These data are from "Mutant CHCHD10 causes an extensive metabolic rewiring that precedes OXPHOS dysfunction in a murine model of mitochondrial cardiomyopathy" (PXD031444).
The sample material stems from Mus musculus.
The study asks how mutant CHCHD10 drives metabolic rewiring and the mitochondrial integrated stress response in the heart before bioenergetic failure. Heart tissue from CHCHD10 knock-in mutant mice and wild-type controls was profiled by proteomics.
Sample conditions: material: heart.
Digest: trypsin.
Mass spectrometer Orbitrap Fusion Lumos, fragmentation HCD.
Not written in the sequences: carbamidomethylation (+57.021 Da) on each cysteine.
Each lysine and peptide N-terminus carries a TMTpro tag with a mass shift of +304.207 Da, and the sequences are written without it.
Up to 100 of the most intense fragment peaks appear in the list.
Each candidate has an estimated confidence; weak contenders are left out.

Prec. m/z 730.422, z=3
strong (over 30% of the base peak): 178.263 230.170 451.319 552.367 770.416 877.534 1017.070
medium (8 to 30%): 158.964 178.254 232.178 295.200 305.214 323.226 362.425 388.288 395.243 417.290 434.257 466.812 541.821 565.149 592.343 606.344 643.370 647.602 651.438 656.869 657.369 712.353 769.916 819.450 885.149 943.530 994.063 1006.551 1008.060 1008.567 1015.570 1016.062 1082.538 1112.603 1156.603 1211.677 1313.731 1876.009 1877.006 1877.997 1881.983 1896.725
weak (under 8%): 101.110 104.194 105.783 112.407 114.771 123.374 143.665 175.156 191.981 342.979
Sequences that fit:
1) ESKEETPEVTK (confident, 99%)
Modifications: only the fixed ones
Formula: C77[13C]21H164N16[15N]6O32
Calculated monoisotopic mass: 2188.2409 Da
Cleavages seen: 7 of 10
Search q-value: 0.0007
Measured neutral mass: 2188.244 Da
Assignments:
305.21: intact tag
434.26: b1
451.32: y1
541.82: b4²⁺
552.37: y2
606.34: b5²⁺
651.44: y3
656.87: b6²⁺
657.37: b6²⁺ M+1
769.92: b8²⁺
770.42: b8²⁺ M+1
819.45: b9²⁺
877.53: y5
1211.68: b5